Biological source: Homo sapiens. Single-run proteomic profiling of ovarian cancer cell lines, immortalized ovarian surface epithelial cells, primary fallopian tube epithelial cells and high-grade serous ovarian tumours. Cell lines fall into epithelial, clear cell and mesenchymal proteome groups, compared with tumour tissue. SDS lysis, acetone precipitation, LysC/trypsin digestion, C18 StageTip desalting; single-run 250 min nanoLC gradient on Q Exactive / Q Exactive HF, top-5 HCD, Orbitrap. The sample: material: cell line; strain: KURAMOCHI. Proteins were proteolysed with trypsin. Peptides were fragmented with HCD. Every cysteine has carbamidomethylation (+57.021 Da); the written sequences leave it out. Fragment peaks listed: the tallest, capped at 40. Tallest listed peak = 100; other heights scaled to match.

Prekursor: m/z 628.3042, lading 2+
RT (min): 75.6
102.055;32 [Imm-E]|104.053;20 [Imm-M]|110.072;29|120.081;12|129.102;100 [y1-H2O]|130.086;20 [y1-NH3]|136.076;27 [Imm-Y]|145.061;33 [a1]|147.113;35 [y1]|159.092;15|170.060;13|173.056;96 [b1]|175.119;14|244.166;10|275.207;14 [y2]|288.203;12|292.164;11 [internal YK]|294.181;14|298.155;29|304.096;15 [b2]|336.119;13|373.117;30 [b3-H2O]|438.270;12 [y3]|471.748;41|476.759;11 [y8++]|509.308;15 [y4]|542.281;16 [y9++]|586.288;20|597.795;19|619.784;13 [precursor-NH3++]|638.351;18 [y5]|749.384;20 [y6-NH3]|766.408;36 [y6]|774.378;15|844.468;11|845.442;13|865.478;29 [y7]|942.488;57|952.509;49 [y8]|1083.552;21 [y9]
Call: (carb)-EMSVQEAYKK (secure, 99%)
Chemical formula: C53H86N14O19S
Calculated monoisotopic mass: 1254.5914 Da
Matched intensity: 67%
Taxon: Homo sapiens
Measured neutral mass: 1254.594 Da
Stretches of unproven order: none